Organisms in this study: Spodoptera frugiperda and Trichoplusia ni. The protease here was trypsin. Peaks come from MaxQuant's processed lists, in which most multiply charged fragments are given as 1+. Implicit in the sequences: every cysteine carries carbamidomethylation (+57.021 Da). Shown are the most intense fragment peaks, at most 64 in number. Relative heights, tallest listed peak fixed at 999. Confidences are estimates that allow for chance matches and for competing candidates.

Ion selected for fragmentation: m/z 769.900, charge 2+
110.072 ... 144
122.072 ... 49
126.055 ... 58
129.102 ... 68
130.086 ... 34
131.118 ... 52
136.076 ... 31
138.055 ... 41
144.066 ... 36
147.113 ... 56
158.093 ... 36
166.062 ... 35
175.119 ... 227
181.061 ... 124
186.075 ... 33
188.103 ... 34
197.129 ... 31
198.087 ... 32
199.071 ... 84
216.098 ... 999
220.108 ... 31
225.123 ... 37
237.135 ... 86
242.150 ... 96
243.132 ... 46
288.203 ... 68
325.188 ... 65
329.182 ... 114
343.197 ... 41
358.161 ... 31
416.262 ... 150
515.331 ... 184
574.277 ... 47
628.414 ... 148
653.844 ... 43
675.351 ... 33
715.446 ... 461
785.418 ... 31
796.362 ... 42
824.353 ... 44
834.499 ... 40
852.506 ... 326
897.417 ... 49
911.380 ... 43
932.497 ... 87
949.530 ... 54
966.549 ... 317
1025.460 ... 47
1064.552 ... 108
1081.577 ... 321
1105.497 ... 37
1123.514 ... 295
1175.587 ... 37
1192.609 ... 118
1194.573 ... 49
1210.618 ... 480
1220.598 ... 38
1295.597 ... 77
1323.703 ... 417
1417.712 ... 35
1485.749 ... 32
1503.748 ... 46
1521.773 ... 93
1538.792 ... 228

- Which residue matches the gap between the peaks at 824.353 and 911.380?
  The gap comes to 87.027. The residue that fits is serine (S), residue mass 87.032.

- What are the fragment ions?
  110.072	immonium H
158.093	y1-NH3
175.119	y1
188.103	a2
198.087	b2-H2O
199.071	b2-NH3
216.098	b2
225.123	int. IE-H2O
242.150	int. QI
243.132	int. IE
288.203	y2
329.182	b3
358.161	int. IED
416.262	y3
515.331	y4
628.414	y5
653.844	y11-NH3^2
715.446	y6
796.362	a7
824.353	b7
834.499	y7-H2O
852.506	y7
911.380	b8
949.530	y8-NH3
966.549	y8
1064.552	y9-NH3
1081.577	y9
1192.609	y10-H2O
1210.618	y10
1323.703	y11
1538.792	prec

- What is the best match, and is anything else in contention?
  SQIEDNHSIVQLR (0.99)

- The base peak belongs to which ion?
  Ion b2 is the peak at m/z 216.098: the first 2 residues (SQ), charge 1+.

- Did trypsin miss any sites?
  None.